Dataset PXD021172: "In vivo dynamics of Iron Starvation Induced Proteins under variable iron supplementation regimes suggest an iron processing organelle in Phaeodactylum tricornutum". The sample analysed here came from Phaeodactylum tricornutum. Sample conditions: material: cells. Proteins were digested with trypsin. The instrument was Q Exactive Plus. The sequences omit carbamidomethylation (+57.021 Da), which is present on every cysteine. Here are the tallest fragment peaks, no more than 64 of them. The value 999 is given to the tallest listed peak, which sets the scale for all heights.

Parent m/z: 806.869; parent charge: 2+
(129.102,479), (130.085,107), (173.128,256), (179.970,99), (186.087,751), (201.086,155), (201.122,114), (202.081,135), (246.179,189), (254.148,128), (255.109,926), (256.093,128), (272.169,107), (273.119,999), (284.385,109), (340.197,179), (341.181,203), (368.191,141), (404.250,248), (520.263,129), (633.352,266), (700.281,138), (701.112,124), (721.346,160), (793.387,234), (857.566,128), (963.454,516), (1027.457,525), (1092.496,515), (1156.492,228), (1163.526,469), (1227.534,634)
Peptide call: ANSLAESM[Oxidation]CTQGTVK - 0.99
Formula: C63H109N19O26S2
Calculated monoisotopic mass: 1611.7233 Da
Intensity explained: 84%
Bond coverage: 9 of 14
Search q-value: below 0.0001
Organism: Phaeodactylum tricornutum
Precursor neutral mass: 1611.723 Da
Annotated peaks: y1-H2O 129.10 | y1-NH3 130.09 | int. SL-CO 173.13 | b2 186.09 | int. AE 201.09 | int. SL 201.12 | int. NS 202.08 | y2 246.18 | b3-H2O 255.11 | b3-NH3 256.09 | b3 273.12 | b4-H2O 368.19 | y4 404.25 | y6 633.35 | y7 793.39 | y9-CH4SO 963.45 | y9 1027.46 | y10-CH4SO 1092.50 | y10 1156.49 | y11-CH4SO 1163.53 | y11 1227.53